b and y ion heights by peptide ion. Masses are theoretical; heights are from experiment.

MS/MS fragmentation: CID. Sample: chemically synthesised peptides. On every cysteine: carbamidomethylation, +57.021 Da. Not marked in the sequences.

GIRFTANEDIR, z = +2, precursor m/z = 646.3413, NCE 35
BEGIN PEAKS
288.1686 [63] "b5++",
288.2030 [63] "y2+",
323.6614 [1] "y5++",
323.6872 [1] "b6++",
327.2139 [1] "b3+",
359.1799 [1] "y6++",
403.2299 [2] "y3+",
445.2299 [1] "b8++",
474.2823 [1] "b4+",
483.2380 [1] "y8++",
502.7434 [1] "b9++",
532.2725 [1] "y4+",
559.2855 [1] "b10++",
561.2885 [1] "y9++",
575.3300 [1] "b5+",
717.3526 [2] "y6+",
760.4100 [1] "b7+",
818.4003 [2] "y7+",
889.4526 [3] "b8+",
965.4687 [4] "y8+",
1004.4796 [100] "b9+",
1117.5636 [3] "b10+",
1121.5698 [1] "y9+"
END PEAKS

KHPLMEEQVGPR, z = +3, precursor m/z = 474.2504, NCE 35
BEGIN PEAKS
165.1002 [1] "y3++",
175.1190 [5] "y1+",
182.1106 [1] "b3++",
214.6344 [2] "y4++",
238.6526 [1] "b4++",
266.1612 [21] "b2+",
272.1717 [11] "y2+",
278.6637 [5] "y5++",
304.1729 [5] "b5++",
329.1932 [100] "y3+",
343.1850 [2] "y6++",
363.2139 [1] "b3+",
368.6942 [18] "b6++",
407.7063 [4] "y7++",
428.2616 [55] "y4+",
433.2155 [33] "b7++",
476.2980 [1] "b4+",
497.2448 [47] "b8++",
546.7789 [64] "b9++",
556.3202 [24] "y5+",
575.2897 [13] "b10++",
578.2950 [93] "y10++",
607.3384 [11] "b5+",
646.8244 [8] "y11++",
685.3628 [13] "y6+",
736.3810 [9] "b6+",
814.4053 [6] "y7+",
865.4236 [6] "b7+",
945.4459 [3] "y8+",
993.4822 [4] "b8+",
1058.5299 [1] "y9+",
1092.5507 [1] "b9+"
END PEAKS

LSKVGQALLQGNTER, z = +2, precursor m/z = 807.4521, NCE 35
BEGIN PEAKS
304.1616 [6] "y2+",
329.2183 [7] "b3+",
399.2476 [4] "b8++",
405.2092 [7] "y3+",
409.2118 [3] "y7++",
428.2867 [25] "b4+",
485.3082 [9] "b5+",
501.2724 [5] "y9++",
519.2521 [8] "y4+",
548.3297 [4] "b11++",
565.3016 [7] "y10++",
576.2736 [51] "y5+",
605.3511 [8] "b12++",
613.3668 [14] "b6+",
643.3466 [12] "y12++",
655.8750 [6] "b13++",
684.4039 [28] "b7+",
704.3322 [47] "y6+",
707.3940 [70] "y13++",
720.3963 [10] "b14++",
750.9101 [34] "y14++",
797.4880 [76] "b8+",
817.4163 [52] "y7+",
910.5720 [30] "b9+",
930.5003 [50] "y8+",
1001.5374 [50] "y9+",
1038.6306 [25] "b10+",
1095.6521 [8] "b11+",
1129.5961 [21] "y10+",
1186.6174 [100] "y11+",
1209.6949 [7] "b12+",
1285.6859 [39] "y12+",
1310.7427 [6] "b13+",
1413.7809 [2] "y13+",
1439.7853 [12] "b14+"
END PEAKS

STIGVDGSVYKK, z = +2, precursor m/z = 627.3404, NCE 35
BEGIN PEAKS
189.0870 [2] "b2+",
275.2078 [5] "y2+",
302.1711 [1] "b3+",
341.2001 [8] "y6++",
359.1925 [10] "b4+",
398.7136 [1] "y7++",
438.2711 [9] "y3+",
448.2478 [2] "y8++",
458.2609 [7] "b5+",
476.7585 [27] "y9++",
533.3006 [100] "y10++",
537.3395 [9] "y4+",
554.2877 [1] "b11++",
573.2878 [11] "b6+",
583.8244 [6] "y11++",
624.3715 [1] "y5+",
681.3930 [58] "y6+",
717.3414 [1] "b8+",
796.4199 [73] "y7+",
816.4098 [1] "b9+",
895.4883 [19] "y8+",
952.5098 [75] "y9+",
979.4731 [3] "b10+",
1065.5939 [14] "y10+",
1107.5681 [4] "b11+",
1166.6416 [1] "y11+"
END PEAKS